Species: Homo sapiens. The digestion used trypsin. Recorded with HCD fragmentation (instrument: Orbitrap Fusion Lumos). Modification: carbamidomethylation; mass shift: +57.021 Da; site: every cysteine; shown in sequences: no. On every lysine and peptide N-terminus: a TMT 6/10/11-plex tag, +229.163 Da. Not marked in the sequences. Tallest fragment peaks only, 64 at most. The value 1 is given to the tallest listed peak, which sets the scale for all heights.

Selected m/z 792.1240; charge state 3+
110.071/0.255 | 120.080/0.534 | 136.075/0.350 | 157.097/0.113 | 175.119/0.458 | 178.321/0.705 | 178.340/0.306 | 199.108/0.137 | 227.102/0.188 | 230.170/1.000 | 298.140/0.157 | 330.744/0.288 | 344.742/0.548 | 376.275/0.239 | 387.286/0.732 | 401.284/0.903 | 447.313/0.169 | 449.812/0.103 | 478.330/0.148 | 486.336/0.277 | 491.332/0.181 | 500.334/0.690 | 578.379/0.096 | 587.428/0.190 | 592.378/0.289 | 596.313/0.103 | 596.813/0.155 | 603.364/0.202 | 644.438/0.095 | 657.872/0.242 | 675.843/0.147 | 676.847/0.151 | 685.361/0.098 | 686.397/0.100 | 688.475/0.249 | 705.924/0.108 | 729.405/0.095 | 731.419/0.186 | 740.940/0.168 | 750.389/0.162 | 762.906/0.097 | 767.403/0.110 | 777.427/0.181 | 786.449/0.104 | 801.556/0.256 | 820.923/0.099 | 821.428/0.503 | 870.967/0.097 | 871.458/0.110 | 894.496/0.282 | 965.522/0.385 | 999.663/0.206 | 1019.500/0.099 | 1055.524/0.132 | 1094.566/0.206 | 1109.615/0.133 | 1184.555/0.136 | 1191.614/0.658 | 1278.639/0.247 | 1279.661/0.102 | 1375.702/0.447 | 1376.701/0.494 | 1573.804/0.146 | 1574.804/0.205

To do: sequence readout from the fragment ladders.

Taking the precursor at m/z 792.1240 with its charge of 3+, we get a neutral mass of 2373.350 Da.

Reading from the C-terminal end, the y series starts at water plus a proton (19.018):
y1 175.119: +156.101 = R
y3 401.284: +226.165 = maybe L/I + L/I
y5 603.364: +202.080 = a gap that could be A + M, or T + T
y6 731.419: +128.055 = Q
y7 894.496: +163.077 = Y
y8 965.522: +71.026 = A
y9 1094.566: +129.044 = E
y10 1191.614: +97.048 = P
y11 1278.639: +87.025 = S
y12 1375.702: +97.063 = P
y14 1573.804: +198.102 = a gap that could be P + T
From the final y ion to the full peptide (MH+): 800.55 = residues not identified by this step

b fragments, read from the N-terminus, starting with one proton (1.007):
b1 587.428: +586.421 = K(+229.16) with the terminal +229.16
b2 688.475: +101.047 = T
b3 801.556: +113.081 = L/I
b5 999.663: +198.107 = a gap that could be P + T

Reading, N- to C-terminus: KTL[198.107 Da]PSPEAYQ[202.080 Da][226.165 Da]R (unresolved stretches are given as masses). L is written for L/I.

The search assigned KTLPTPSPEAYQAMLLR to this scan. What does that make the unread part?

- PT: calculated 198.100, observed 198.107
- AM: calculated 202.078, observed 202.080
- LL: calculated 226.168, observed 226.165
Peptide mass: 2373.350 Da (calculated).

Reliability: 99%
Ion assignments: 230.170 (cleaved tag), 401.284 (y3), 500.334 (b5^2), 1191.614 (y10), 344.742 (b2^2), 1376.701 (y12 13C), 175.119 (y1), 1375.702 (y12), 965.522 (y8), 136.075 (imm Y), 592.378 (b7^2), 894.496 (y7), 801.556 (b3), 688.475 (b2), 1278.639 (y11), 999.663 (b5), 1094.566 (y9), 1574.804 (y14 13C), 603.364 (y5), 587.428 (b1), 227.102 (int(PE)), 731.419 (y6), 491.332 (b5-H2O^2), 740.940 (b10^2), 298.140 (int(PEA)), 1573.804 (y14), 199.108 (int(PT)), 786.449 (precursor-NH3^3), 449.812 (b4^2), 596.313 (y10^2)